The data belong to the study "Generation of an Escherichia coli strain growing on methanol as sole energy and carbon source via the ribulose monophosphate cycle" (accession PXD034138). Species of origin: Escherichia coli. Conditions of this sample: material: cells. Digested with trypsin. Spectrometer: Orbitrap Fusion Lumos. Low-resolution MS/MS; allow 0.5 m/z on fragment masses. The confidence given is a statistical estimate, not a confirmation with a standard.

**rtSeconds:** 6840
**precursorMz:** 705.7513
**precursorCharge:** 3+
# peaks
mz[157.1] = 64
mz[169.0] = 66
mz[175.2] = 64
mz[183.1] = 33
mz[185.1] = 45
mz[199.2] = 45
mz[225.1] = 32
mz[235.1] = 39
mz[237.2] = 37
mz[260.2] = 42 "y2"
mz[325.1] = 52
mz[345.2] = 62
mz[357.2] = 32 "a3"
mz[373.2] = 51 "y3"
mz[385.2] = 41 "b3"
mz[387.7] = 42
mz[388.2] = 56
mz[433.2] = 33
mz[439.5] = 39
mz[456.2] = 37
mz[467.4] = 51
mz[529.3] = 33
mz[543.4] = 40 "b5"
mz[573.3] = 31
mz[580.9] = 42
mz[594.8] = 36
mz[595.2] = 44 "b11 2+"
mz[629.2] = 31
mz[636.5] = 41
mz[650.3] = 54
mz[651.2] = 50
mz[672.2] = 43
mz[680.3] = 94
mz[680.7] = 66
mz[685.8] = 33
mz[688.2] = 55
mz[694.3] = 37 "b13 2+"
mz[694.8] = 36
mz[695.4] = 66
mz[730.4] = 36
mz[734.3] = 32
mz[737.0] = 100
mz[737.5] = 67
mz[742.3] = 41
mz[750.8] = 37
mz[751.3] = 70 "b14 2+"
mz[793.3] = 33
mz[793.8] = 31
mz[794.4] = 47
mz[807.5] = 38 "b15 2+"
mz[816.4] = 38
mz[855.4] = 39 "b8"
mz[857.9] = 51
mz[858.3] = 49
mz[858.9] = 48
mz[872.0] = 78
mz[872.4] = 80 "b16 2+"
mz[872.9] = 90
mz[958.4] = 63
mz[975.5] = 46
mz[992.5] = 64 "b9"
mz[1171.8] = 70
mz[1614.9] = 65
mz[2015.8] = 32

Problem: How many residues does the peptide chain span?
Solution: Number of residues: 19.

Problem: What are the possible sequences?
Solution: RVEGTGVRHPVQALLEIIK
Probability: 99%

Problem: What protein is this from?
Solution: D-2-hydroxyglutarate dehydrogenase (ydiJ, P77748), residues 1000 to 1018.

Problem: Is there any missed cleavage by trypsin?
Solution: 2 skipped, after R1 and R8.